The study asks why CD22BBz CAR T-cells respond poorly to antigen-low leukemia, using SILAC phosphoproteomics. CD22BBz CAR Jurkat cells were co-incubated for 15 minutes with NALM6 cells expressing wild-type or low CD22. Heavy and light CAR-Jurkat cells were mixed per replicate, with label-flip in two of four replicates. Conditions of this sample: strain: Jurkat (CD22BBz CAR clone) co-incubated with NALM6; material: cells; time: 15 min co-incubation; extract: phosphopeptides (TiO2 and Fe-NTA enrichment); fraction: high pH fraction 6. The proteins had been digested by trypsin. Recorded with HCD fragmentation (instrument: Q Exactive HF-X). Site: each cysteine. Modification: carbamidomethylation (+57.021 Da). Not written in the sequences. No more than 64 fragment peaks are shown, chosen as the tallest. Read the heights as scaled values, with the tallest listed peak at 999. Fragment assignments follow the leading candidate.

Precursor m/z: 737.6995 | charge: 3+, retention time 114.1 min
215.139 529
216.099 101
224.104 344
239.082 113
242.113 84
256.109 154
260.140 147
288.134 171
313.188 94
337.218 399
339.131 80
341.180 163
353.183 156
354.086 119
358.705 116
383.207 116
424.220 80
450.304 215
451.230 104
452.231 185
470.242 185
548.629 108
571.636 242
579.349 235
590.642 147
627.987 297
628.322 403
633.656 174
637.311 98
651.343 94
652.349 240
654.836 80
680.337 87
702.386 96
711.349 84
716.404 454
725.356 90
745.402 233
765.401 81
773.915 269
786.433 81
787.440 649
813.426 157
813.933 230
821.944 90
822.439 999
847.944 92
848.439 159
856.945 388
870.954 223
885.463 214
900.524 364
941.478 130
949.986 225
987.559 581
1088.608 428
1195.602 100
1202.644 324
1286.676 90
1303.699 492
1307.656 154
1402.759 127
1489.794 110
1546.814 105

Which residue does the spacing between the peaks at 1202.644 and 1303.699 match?
Peak-to-peak difference 101.055; matches threonine (T), residue mass 101.048.

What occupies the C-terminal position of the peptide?
Lysine [K].

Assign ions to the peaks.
[(337.218, "y(2)"), (450.304, "y(3)"), (579.349, "y(4)"), (716.404, "y(5)"), (358.705, "y(5)^2"), (787.440, "y(6)"), (900.524, "y(7)"), (987.559, "y(8)"), (1088.608, "y(9)"), (1202.644, "y(10)"), (1303.699, "y(11)"), (652.349, "y(11)^2"), (1402.759, "y(12)"), (1489.794, "y(13)"), (745.402, "y(13)^2"), (1546.814, "y(14)"), (773.915, "y(14)^2"), (822.439, "y(15)^2"), (215.139, "b(2)"), (1286.676, "y(11)-NH3"), (765.401, "y(14)-NH3^2"), (813.426, "y(15)-H2O^2"), (813.933, "y(15)-NH3^2"), (856.945, "y(16)-H3PO4^2"), (949.986, "y(17)-H3PO4^2"), (383.207, "b(3)-H2O"), (470.242, "b(4)-H3PO4"), (711.349, "b(7)-H3PO4"), (216.099, "internal TN"), (224.104, "internal PGS-H2O"), (242.113, "internal PGS"), (260.140, "internal TW-CO"), (288.134, "internal TW"), (341.180, "internal PGSV"), (354.086, "internal WS[Phospho]"), (451.230, "internal LAHE")]

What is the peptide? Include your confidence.
LTWS[Phospho]PGSVTNTSLAHELWK[Label:2H(4)]
Probability: 0.99
Lower-ranked matches: -

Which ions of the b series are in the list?
b2.

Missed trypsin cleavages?
None present.